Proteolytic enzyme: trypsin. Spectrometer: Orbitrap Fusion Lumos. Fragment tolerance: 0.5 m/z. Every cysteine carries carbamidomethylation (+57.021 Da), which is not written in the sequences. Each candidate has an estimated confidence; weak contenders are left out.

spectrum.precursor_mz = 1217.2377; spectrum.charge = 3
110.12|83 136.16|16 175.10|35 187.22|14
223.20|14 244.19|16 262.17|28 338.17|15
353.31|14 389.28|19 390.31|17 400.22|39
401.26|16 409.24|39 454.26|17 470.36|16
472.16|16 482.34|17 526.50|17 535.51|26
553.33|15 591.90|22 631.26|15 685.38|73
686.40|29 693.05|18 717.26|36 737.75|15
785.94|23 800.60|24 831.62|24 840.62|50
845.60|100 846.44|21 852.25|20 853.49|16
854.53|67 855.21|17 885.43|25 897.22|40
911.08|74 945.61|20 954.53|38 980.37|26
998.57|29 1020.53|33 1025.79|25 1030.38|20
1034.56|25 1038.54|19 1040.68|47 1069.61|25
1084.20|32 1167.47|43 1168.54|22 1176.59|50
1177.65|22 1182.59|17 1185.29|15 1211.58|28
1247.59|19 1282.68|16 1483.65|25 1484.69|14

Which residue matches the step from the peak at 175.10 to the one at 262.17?
A residue mass of 87.03, that of serine (S), matches the observed gap of 87.07.

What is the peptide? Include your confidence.
- ENRPGYPAIAISDVSHISCVSNDFGYDYIFSR [near certain]

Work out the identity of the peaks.
110.12: immonium H, 136.16: immonium Y, 175.10: y(1)+, 244.19: b(2)+ or y(2)-H2O+, 262.17: y(2)+, 400.22: b(3)+, 409.24: y(3)+, 482.34: y(7)++, 535.51: b(10)++, 591.90: b(11)++, 685.38: y(5)+, 686.40: y(5)+ M+1, 693.05: b(13)++, 717.26: b(6)+, 785.94: b(15)++, 845.60: b(16)-H2O++, 854.53: b(16)++, 885.43: b(8)+, 911.08: b(17)++, 954.53: b(18)++, 998.57: b(9)+, 1020.53: y(8)+, 1034.56: b(19)++, 1040.68: y(17)++, 1069.61: b(10)+, 1084.20: b(20)++ or y(18)++, 1167.47: y(9)+, 1168.54: y(9)+ M+1, 1211.58: p-H2O+++, 1282.68: y(10)+, 1483.65: y(12)+, 1484.69: y(12)+ M+1

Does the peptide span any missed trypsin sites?
No site was missed.